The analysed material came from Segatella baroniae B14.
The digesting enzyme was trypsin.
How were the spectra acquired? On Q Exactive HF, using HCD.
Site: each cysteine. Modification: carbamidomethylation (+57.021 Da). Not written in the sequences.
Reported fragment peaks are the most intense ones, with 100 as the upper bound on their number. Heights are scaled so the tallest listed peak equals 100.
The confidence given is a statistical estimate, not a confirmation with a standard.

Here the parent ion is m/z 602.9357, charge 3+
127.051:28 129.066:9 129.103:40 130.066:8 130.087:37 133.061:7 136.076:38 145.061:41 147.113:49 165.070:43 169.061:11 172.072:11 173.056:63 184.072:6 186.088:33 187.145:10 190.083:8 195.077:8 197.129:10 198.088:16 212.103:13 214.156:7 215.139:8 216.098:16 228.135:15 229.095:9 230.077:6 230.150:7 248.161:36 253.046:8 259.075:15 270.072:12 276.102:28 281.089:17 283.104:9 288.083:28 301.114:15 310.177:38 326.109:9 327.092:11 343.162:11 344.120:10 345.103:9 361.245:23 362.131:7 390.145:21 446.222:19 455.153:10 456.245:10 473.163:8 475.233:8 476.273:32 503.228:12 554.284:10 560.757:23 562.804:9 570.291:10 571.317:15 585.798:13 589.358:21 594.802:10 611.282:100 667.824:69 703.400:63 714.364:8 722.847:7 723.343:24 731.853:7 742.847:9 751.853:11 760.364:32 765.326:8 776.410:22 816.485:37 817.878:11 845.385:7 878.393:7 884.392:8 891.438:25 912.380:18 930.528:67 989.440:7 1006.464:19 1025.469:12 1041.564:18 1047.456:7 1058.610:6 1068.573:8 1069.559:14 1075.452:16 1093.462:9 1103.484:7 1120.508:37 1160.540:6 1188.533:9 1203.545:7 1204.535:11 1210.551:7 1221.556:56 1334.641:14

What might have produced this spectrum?
N(+0.98)GDGQITNDDRYFYK
Confidence: good, 95%

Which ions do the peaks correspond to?
y9++ = 611.282, y10++ = 667.824, b2 = 173.056, y9 = 1221.556, y1 = 147.113, a2 = 145.061, y1-H2O = 129.103, imm Y = 136.076, y2 = 310.177, y1-NH3 = 130.087, y8 = 1120.508, int. GQ = 186.088, y12++ = 760.364, b3 = 288.083, y6 = 891.438, y11-NH3++ = 723.343, y8++ = 560.757, y5 = 776.410, y6++ = 446.222, y7 = 1006.464, int. TN = 216.098, int. TN-H2O = 198.088, int. DGQ = 301.114, y10 = 1334.641, b3-H2O = 270.072, y12-NH3++ = 751.853, y9-NH3 = 1204.535, b4-H2O = 327.092, y13++ = 817.878, b5-H2O = 455.153, int. IT-H2O = 197.129, int. IT-CO = 187.145, b4 = 345.103, int. IT = 215.139, b5 = 473.163, y11-H2O++ = 722.847, y11++ = 731.853, y8-NH3 = 1103.484, y9-H2O = 1203.545, y7-NH3 = 989.440, int. ND = 230.077